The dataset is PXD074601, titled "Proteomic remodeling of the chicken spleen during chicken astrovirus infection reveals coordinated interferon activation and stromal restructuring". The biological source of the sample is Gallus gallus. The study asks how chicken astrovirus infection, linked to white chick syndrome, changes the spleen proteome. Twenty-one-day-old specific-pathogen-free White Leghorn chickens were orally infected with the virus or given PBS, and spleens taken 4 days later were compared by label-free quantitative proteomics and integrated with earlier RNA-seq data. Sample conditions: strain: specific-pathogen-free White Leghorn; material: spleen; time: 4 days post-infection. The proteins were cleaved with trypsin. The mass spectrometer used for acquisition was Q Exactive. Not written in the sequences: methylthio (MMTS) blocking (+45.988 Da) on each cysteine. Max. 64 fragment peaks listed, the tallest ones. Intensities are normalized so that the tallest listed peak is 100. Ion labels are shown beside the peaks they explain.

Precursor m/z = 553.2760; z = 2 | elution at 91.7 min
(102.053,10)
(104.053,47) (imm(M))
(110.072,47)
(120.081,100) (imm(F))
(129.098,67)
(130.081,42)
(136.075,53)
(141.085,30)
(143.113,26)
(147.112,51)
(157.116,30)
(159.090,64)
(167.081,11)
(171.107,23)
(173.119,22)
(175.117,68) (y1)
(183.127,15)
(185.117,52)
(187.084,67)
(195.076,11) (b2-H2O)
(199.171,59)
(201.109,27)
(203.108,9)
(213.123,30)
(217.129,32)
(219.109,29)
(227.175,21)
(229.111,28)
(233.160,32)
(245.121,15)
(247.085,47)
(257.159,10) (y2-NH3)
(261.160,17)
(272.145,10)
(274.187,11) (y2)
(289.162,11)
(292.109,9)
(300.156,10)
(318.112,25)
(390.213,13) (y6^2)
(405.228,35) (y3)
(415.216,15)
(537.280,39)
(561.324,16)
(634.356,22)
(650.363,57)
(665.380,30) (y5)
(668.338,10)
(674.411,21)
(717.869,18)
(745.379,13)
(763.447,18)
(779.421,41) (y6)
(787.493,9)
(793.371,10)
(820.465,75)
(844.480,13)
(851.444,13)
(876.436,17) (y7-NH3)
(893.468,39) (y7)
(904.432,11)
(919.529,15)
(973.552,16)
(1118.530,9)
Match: DPNNLFMVR
Confidence: very high
PTMs: none; Chemical formula: C48H76N14O14S; Calculated mass: 1104.5386 Da; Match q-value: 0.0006; Stretches of unproven order: D1-P2, L5-F6
Likely co-fragmented peptide: MDAILTEAIK (2+), giving y1 147.112, b3 318.112, y5 561.324, y6 674.411, y7 787.493, y9 973.552